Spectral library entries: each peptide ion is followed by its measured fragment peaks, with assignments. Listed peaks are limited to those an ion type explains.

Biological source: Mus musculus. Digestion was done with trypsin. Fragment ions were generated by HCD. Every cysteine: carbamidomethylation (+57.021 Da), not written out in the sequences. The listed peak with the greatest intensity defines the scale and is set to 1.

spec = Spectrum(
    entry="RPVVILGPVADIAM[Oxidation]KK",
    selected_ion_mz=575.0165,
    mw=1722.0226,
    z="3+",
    peaks=[
    (129.102, 0.45, "y1-H2O"),
    (130.086, 0.17, "y1-NH3"),
    (147.112, 0.35, "y1"),
    (368.246, 0.20, "b7^2+"),
    (452.300, 0.27, "b4"),
    (494.777, 0.23, "y9^2+"),
    (523.292, 0.16, "y10^2+"),
    (565.382, 0.52, "b5"),
    (678.462, 0.33, "b6"),
    (721.388, 0.24, "y6"),
    (735.488, 1.00, "b7"),
    (792.427, 0.45, "y7"),
    (891.498, 0.15, "y8")
]
)
Probability: 0.99